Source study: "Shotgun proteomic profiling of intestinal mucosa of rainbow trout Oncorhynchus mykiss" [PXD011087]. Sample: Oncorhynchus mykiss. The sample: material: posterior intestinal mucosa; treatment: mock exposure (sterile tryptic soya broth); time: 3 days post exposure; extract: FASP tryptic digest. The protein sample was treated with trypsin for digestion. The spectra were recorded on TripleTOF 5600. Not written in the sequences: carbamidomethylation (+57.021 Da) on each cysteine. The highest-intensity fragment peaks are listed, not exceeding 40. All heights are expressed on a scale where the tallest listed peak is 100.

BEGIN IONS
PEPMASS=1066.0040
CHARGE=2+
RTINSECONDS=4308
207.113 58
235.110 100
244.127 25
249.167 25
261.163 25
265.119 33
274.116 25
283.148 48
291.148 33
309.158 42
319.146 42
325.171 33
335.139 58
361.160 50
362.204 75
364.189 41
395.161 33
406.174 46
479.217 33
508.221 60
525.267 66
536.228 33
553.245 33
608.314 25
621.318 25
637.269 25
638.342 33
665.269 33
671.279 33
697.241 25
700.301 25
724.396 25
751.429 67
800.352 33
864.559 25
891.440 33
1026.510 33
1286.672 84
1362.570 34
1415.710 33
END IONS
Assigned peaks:
ion	m/z
a2	207.113
b2	235.110
y2-NH3	244.127
int. YT	265.119
b3-H2O	274.116
int. YGN	335.139
y3	362.204
int. SYI	364.189
b4	406.174
int. DSYI	479.217
y4	525.267
b5	553.245
y5-NH3	621.318
y5	638.342
y6	751.429
y11	1286.672
b12-H2O	1362.570
y12	1415.710
Candidate: AYGNFYEGDSYIILYTNK (99%)
PTMs: none
Molecular formula: C100H139N21O31
Theoretical neutral mass: 2129.9946 Da
Precursor mass error: -0.5 ppm
Intensity explained: 54%
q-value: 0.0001